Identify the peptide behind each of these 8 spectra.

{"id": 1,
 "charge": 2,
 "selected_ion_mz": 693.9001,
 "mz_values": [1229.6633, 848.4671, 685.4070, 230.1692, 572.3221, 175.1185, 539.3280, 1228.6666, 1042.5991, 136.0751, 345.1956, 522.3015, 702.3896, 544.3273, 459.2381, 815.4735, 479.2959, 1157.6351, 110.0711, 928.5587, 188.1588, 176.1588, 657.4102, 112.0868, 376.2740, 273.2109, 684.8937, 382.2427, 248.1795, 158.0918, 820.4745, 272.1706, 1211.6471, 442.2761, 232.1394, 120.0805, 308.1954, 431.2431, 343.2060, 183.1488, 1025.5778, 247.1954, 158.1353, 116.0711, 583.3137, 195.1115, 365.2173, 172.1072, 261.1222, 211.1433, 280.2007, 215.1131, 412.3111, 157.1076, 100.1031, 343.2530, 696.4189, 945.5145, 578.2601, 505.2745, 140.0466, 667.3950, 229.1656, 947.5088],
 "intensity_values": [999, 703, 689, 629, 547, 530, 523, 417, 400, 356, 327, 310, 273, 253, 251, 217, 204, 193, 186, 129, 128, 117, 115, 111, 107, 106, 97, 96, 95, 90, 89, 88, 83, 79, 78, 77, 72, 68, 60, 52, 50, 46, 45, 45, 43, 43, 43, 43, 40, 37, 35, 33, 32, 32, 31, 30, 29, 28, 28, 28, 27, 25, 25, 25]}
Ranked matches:
1) [TMT6plex]-DNLIYPPIGR (almost certain)
Elemental formula: C61[13C]4H104N15[15N]O17; Calculated monoisotopic mass: 1385.7870 Da
Assignments:
  175.12 y1+
  232.14 y2+
  442.28 y4+
  539.33 y5+
  702.39 y6+
  815.47 y7+
  928.56 y8+
  1042.60 y9+
  345.20 b1+
  459.24 b2+
  572.32 b3+
  685.41 b4+
  848.47 b5+
  945.51 b6+
  157.11 y1-H2O+
  158.09 y1-NH3+
  215.11 y2-NH3+
  522.30 y5-NH3+
  1025.58 y9-NH3+
  667.40 b4-H2O+
  431.24 a2+
  544.33 a3+
  657.41 a4+
  820.47 a5+
  684.89 precursor-H2O++
  183.15 PI-CO internal
  195.11 PP internal
  211.14 PI internal
  261.12 YP internal
  308.20 PPI internal
  365.22 PPIG internal
  112.09 imm(R-NH3)
  136.08 imm(Y)
  230.17 tag ion

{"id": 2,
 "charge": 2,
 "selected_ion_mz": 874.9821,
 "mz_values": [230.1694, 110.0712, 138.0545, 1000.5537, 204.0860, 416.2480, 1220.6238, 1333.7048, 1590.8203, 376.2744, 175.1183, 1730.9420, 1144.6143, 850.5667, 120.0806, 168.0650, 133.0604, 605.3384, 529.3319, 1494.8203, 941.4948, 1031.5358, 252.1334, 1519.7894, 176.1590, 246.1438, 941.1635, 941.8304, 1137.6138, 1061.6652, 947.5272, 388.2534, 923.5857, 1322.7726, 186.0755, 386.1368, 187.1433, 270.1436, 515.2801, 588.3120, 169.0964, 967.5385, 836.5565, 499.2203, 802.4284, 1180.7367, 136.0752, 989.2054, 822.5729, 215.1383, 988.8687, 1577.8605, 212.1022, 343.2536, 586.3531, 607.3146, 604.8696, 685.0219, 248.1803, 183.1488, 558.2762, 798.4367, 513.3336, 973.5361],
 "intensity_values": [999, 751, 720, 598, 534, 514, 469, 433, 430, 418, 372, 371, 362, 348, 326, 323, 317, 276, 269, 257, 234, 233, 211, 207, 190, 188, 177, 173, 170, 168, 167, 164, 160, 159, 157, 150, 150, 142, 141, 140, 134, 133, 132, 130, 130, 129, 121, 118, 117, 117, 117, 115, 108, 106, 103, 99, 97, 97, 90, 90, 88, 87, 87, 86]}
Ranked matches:
1) [TMT6plex]-WLGSETQLPVSFR (almost certain)
Elemental formula: C78[13C]4H126N19[15N]O22; Calculated monoisotopic mass: 1747.9460 Da
Assignments:
  175.12 y1+
  605.34 y5+
  947.53 y8+
  1220.62 y11+
  1333.70 y12+
  416.25 b1+
  529.33 b2+
  586.35 b3+
  802.43 b5+
  1031.54 b7+
  1144.61 b8+
  588.31 y5-NH3+
  388.25 a1+
  120.08 imm(F)
  230.17 tag ion

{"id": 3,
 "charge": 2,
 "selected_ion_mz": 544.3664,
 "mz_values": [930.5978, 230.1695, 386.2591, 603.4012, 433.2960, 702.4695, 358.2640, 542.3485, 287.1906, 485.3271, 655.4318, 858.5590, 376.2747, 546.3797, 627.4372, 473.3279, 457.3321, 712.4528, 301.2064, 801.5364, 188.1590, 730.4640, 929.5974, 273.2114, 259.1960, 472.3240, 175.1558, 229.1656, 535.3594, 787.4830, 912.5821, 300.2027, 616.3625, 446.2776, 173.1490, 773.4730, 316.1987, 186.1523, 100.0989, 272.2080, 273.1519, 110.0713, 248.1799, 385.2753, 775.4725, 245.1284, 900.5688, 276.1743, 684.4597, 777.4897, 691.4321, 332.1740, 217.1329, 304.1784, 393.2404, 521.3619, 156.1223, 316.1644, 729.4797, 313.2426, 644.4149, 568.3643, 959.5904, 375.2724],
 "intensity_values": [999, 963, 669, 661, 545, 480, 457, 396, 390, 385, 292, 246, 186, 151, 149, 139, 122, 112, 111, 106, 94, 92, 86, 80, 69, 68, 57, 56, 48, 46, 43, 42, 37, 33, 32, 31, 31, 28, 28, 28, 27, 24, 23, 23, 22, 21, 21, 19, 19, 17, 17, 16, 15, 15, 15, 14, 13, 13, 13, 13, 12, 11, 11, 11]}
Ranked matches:
1) [TMT6plex]-GVVGIGK[TMT6plex] (almost certain)
Elemental formula: C44[13C]8H92N10[15N]2O12; Calculated monoisotopic mass: 1086.7167 Da
Assignments:
  376.27 y1+
  433.30 y2+
  546.38 y3+
  603.40 y4+
  702.47 y5+
  801.54 y6+
  287.19 b1+
  386.26 b2+
  485.33 b3+
  542.35 b4+
  655.43 b5+
  712.45 b6+
  259.20 a1+
  358.26 a2+
  457.33 a3+
  627.44 a5+
  684.46 a6+
  535.36 precursor-H2O++
  230.17 tag ion

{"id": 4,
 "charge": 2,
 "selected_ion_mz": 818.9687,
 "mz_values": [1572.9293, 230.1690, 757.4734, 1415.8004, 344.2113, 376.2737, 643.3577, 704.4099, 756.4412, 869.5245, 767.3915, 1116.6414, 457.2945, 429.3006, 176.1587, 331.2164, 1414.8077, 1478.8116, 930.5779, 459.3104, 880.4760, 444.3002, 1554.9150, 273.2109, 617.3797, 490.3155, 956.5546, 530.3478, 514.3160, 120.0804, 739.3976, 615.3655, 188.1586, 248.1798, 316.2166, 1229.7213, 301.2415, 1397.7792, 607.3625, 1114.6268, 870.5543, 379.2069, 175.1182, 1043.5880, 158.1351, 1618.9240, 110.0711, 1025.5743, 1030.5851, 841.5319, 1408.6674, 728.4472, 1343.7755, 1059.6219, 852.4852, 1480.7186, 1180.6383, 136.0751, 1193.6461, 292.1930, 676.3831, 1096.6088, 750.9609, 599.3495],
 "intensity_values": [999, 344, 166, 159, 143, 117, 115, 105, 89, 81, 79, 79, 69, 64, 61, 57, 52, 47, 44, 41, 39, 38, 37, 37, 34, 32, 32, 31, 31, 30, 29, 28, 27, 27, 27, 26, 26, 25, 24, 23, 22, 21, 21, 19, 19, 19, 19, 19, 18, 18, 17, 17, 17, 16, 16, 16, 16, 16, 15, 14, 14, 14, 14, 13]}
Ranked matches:
1) [TMT6plex]-NIGELISSAM[Oxidation]K[TMT6plex] (almost certain)
Elemental formula: C65[13C]8H127N15[15N]2O22S; Calculated monoisotopic mass: 1635.9271 Da
Assignments:
  376.27 y1+
  1180.64 y9+
  344.21 b1+
  457.29 b2+
  514.32 b3+
  643.36 b4+
  756.44 b5+
  869.52 b6+
  956.55 b7+
  1043.59 b8+
  1114.63 b9+
  459.31 y2-CH4SO+
  530.35 y3-CH4SO+
  617.38 y4-CH4SO+
  704.41 y5-CH4SO+
  930.58 y7-CH4SO+
  1059.62 y8-CH4SO+
  1116.64 y9-CH4SO+
  1229.72 y10-CH4SO+
  1025.57 b8-H2O+
  1096.61 b9-H2O+
  316.22 a1+
  429.30 a2+
  615.37 a4+
  728.45 a5+
  841.53 a6+
  230.17 tag ion

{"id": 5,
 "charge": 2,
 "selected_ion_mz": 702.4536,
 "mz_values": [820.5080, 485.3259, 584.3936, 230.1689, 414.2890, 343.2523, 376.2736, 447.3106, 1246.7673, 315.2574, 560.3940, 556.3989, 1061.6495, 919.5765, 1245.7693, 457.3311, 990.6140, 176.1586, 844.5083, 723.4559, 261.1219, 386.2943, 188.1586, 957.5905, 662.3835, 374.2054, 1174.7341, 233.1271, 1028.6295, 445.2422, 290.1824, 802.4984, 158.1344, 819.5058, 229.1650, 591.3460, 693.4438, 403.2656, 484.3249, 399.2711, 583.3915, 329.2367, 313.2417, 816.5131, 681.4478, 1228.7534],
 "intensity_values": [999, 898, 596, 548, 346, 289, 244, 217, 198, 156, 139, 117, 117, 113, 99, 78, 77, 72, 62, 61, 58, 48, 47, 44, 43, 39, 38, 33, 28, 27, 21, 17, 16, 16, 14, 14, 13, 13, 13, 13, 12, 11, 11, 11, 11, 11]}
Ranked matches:
1) [TMT6plex]-LAAVPYLAK[TMT6plex] (almost certain)
Elemental formula: C62[13C]8H116N12[15N]2O15; Calculated monoisotopic mass: 1402.8954 Da
Assignments:
  376.27 y1+
  447.31 y2+
  560.39 y3+
  723.46 y4+
  820.51 y5+
  919.58 y6+
  990.61 y7+
  1061.65 y8+
  343.25 b1+
  414.29 b2+
  485.33 b3+
  584.39 b4+
  681.45 b5+
  844.51 b6+
  957.59 b7+
  1028.63 b8+
  315.26 a1+
  386.29 a2+
  457.33 a3+
  556.40 a4+
  816.51 a6+
  693.44 precursor-H2O++
  233.13 PY-CO internal
  261.12 PY internal
  374.21 PYL internal
  445.24 PYLA internal
  230.17 tag ion

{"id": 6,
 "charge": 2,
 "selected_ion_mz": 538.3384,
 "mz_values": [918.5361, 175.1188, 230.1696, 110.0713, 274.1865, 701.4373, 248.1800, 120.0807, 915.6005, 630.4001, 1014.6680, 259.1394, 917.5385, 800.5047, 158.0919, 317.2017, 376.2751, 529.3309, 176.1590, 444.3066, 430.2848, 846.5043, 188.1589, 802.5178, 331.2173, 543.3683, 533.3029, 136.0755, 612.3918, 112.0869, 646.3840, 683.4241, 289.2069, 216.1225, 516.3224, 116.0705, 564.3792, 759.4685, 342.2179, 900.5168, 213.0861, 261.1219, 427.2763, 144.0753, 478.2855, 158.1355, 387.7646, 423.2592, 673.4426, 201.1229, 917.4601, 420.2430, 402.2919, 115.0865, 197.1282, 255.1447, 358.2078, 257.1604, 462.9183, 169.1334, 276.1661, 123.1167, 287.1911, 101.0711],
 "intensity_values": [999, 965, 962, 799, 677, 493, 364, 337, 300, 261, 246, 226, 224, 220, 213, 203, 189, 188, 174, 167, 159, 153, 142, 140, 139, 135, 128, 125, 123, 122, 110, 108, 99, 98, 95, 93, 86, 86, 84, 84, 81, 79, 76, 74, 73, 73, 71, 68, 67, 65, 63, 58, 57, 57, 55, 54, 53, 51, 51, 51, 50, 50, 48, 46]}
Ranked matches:
1) [TMT6plex]-SLLSAVTR (almost certain)
Elemental formula: C44[13C]4H87N12[15N]O14; Calculated monoisotopic mass: 1074.6600 Da
Assignments:
  175.12 y1+
  276.17 y2+
  533.30 y5+
  646.38 y6+
  759.47 y7+
  317.20 b1+
  430.28 b2+
  543.37 b3+
  630.40 b4+
  701.44 b5+
  800.50 b6+
  158.09 y1-NH3+
  259.14 y2-NH3+
  358.21 y3-NH3+
  612.39 b4-H2O+
  683.42 b5-H2O+
  289.21 a1+
  402.29 a2+
  673.44 a5+
  529.33 precursor-H2O++
  112.09 imm(R-NH3)
  230.17 tag ion

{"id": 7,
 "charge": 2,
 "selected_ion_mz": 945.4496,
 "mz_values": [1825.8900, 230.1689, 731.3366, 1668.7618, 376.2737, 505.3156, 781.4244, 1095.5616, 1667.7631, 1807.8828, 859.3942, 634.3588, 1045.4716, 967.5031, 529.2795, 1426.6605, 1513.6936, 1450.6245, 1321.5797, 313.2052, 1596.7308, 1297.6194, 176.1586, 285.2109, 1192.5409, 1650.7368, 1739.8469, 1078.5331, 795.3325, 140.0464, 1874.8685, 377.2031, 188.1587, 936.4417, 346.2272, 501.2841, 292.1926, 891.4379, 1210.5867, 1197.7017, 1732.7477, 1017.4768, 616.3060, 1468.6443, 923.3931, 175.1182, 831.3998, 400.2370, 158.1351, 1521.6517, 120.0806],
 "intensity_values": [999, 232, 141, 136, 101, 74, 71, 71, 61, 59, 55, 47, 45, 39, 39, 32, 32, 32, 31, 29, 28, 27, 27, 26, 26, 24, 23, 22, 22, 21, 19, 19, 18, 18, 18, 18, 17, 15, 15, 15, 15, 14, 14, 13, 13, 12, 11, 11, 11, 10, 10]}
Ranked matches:
1) [TMT6plex]-M[Oxidation]SESDQWFEEK[TMT6plex] (almost certain)
Elemental formula: C77[13C]8H126N16[15N]2O28S; Calculated monoisotopic mass: 1888.8919 Da
Assignments:
  376.27 y1+
  505.32 y2+
  634.36 y3+
  781.42 y4+
  967.50 y5+
  1095.56 y6+
  1210.59 y7+
  1297.62 y8+
  1426.66 y9+
  1513.69 y10+
  377.20 b1+
  795.33 b5+
  923.39 b6+
  1078.53 y6-NH3+
  400.24 b2-CH4SO+
  529.28 b3-CH4SO+
  616.31 b4-CH4SO+
  731.34 b5-CH4SO+
  859.39 b6-CH4SO+
  1045.47 b7-CH4SO+
  1192.54 b8-CH4SO+
  1321.58 b9-CH4SO+
  1450.62 b10-CH4SO+
  936.44 precursor-H2O++
  120.08 imm(F)
  230.17 tag ion

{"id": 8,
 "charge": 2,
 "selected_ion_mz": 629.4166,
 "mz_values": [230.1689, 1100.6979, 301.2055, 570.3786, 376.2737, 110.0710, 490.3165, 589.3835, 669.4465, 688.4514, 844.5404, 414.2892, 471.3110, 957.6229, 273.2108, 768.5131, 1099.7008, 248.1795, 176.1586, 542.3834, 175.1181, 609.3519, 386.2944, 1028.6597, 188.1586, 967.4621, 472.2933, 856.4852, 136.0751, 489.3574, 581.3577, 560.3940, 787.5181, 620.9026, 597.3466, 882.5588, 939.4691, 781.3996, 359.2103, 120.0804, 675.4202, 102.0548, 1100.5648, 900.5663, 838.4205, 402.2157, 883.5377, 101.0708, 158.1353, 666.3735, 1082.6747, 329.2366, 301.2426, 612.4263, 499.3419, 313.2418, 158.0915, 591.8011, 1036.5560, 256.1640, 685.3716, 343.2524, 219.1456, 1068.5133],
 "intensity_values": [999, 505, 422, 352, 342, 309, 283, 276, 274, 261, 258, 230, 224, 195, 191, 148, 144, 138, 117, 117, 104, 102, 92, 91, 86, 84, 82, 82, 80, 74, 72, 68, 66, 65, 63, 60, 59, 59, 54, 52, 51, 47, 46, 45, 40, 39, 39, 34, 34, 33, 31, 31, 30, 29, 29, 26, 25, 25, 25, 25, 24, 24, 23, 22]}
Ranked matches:
1) [TMT6plex]-ALGVVVNK[TMT6plex] (almost certain)
Elemental formula: C52[13C]8H106N12[15N]2O14; Calculated monoisotopic mass: 1256.8222 Da
Assignments:
  376.27 y1+
  490.32 y2+
  589.38 y3+
  688.45 y4+
  787.52 y5+
  844.54 y6+
  957.62 y7+
  301.21 b1+
  414.29 b2+
  471.31 b3+
  570.38 b4+
  669.45 b5+
  768.51 b6+
  882.56 b7+
  273.21 a1+
  386.29 a2+
  542.38 a4+
  620.90 precursor-NH3++
  256.16 GVV internal
  230.17 tag ion

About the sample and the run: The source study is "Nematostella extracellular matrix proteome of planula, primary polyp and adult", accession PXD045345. The sample under study is from Nematostella vectensis. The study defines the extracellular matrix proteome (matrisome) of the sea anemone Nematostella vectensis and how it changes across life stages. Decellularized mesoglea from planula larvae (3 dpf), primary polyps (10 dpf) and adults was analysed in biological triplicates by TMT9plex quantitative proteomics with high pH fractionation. The peptides result from digestion with trypsin. Tandem mass spectra were obtained on Q Exactive.